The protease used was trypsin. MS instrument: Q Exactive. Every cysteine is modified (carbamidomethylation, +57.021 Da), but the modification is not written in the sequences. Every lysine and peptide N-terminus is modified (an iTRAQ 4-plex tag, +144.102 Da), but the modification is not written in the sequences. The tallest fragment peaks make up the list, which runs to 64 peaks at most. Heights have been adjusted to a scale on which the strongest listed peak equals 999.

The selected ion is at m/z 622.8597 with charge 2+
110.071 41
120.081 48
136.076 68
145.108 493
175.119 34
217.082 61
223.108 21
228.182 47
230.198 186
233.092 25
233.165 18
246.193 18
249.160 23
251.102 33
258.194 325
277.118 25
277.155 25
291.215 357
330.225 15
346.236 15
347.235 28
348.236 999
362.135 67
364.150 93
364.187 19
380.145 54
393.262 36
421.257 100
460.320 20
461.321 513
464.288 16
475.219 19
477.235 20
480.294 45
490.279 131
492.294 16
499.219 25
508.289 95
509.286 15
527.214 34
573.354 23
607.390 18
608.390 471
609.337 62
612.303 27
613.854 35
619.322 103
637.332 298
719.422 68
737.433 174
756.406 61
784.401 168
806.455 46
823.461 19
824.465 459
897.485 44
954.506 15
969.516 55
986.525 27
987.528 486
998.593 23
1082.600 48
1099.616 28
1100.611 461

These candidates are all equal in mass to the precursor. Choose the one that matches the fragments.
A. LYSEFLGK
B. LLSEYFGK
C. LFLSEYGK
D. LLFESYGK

(A)
Count of matched b and y ions: 14 for A, 6 for B, 7 for C and 7 for D.

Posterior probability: 99%
Ion assignments:
m/z 348.236: y2
m/z 461.321: y3
m/z 145.108: intact tag
m/z 987.528: y7
m/z 608.390: y4
m/z 824.465: y6
m/z 291.215: y1
m/z 258.194: b1
m/z 637.332: b4
m/z 230.198: a1
m/z 737.433: y5
m/z 784.401: b5
m/z 490.279: b3-H2O
m/z 619.322: b4-H2O
m/z 421.257: b2
m/z 508.289: b3
m/z 364.150: int SEF
m/z 719.422: y5-H2O
m/z 136.076: immonium Y
m/z 362.135: int YSE-H2O
m/z 609.337: a4
m/z 756.406: a5
m/z 217.082: int SE
m/z 969.516: y7-H2O
m/z 380.145: int YSE
m/z 120.081: immonium F
m/z 806.455: y6-H2O
m/z 480.294: a3
m/z 897.485: b6
m/z 393.262: a2
m/z 613.854: parent-H2O 2+
m/z 527.214: int YSEF
m/z 251.102: int YS
m/z 233.092: int YS-H2O
m/z 277.118: int EF
m/z 223.108: int YS-CO
m/z 477.235: int SEFL
m/z 954.506: b7
m/z 330.225: y2-H2O